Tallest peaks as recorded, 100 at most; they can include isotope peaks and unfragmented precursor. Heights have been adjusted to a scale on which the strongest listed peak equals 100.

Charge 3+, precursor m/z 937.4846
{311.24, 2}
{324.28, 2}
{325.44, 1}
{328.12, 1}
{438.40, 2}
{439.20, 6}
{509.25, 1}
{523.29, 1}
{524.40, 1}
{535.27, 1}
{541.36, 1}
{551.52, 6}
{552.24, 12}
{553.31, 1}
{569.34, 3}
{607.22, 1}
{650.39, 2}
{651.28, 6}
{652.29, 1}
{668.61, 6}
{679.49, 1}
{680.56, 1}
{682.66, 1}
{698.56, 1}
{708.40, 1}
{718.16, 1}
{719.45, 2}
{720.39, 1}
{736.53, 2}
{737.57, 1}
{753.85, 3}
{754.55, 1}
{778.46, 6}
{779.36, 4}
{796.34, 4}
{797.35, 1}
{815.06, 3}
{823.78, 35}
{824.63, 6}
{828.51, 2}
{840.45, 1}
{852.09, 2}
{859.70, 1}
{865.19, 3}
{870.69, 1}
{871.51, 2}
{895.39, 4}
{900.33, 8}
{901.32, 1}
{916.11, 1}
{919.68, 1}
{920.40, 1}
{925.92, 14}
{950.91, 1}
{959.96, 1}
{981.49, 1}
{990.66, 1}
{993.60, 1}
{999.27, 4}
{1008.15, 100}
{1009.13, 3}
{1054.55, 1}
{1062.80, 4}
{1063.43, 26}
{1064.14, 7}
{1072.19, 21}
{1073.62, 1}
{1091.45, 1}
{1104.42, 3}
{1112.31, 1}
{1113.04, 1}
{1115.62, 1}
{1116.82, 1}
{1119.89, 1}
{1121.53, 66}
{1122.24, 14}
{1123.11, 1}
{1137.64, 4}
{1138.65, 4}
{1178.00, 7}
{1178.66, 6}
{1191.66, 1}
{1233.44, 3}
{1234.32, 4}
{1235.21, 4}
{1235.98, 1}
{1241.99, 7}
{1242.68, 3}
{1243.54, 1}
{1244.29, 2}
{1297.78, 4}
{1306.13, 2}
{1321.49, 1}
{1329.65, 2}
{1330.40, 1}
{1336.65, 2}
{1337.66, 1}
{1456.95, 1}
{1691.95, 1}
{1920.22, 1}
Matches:
1. QAQQIVQPQSPVAVSQSK[Label:13C(6)]PGC[Carbamidomethyl]FDNGK[Label:13C(6)] (99%)
Formula: C107[13C]12H192N36O40S; Intensity explained: 58%; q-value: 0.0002; Protein: Fibronectin (Fn1, P11276); Protein positions: 33-58; Organism: Mus musculus; Stretches of unproven order: Q1-A2, Q4-I5, P8-Q9, P11-V12, A13-Q16, S17-K18, P19-D23, N24-K26
Labelled peaks: y3 +NGK[Label:13C(6)] at 324.28 | y8 at 900.33 | y10 +SK[Label:13C(6)] at 1121.53 | y14 2+ at 753.85 | y16 2+ +PV at 852.09 | y17 2+ +S at 895.39 | y19 2+ +PQ at 1008.15 | y20 2+ +Q at 1072.19 | y23 2+ +QIV at 1241.99 | y24 2+ +Q at 1306.13 | b5 at 569.34 | b7 +VQ at 796.34 | b23 2+ at 1244.29 | b5-NH3 at 552.24 | b6-H2O at 650.39 | b6-NH3 at 651.28 | b7-H2O at 778.46 | b23-H2O 2+ at 1235.21 | y20-NH3 2+ or y20-H2O 2+ at 1063.43 | b5-NH3 isotope at 553.31 | b6-NH3 isotope at 652.29 | b7 isotope at 797.35 | y8 isotope at 901.32

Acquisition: Sample organism: Mus musculus. Sample conditions: strain: TtT/GF; material: cultured cells; silac mix: vehicle (light) and TGFβ (heavy); fraction: fraction 20. Digestion was done with trypsin. MS instrument: LTQ Orbitrap. Fragment tolerance: 0.5 m/z.